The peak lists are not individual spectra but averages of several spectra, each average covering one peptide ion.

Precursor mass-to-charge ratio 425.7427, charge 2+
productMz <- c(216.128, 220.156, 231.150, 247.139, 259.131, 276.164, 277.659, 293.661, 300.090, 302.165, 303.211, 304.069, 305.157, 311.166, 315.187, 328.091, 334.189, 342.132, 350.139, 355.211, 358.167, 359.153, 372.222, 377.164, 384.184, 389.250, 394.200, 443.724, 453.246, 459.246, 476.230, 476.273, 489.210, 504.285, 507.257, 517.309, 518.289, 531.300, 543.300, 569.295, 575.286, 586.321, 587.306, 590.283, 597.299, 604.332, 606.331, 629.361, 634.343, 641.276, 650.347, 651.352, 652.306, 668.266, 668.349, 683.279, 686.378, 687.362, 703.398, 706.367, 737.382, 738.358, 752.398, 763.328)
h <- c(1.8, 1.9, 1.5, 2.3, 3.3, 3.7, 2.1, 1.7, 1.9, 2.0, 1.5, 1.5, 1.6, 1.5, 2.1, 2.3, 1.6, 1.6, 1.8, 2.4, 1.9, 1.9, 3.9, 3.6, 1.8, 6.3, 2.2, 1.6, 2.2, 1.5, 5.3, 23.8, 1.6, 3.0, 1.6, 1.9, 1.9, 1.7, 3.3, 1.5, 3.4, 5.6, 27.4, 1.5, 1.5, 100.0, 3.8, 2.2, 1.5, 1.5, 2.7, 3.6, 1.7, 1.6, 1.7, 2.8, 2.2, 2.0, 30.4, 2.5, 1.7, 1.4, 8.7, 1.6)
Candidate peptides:
1. FVQSLTR (very high)
PTMs: none
Molecular formula: C38H63N11O11
Monoisotopic mass: 849.4709 Da
Share of listed intensity explained: 66%
Cleavages seen: 5 of 6
Order not shown by the fragments: T6-R7
Fragment assignments:
ion	m/z
y2	276.164
y3	389.250
y4	476.273
y5	604.332
y6	703.398
b2	247.139
y2-NH3	259.131
y3-NH3	372.222
y4-NH3	459.246
y5-H2O	586.321
y5-NH3	587.306
y5-H2O^2+	293.661
y6-NH3	686.378
b3-NH3	358.167
internal SLT	302.165

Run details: The sample comes from Zea mays. Fragmentation method: CID.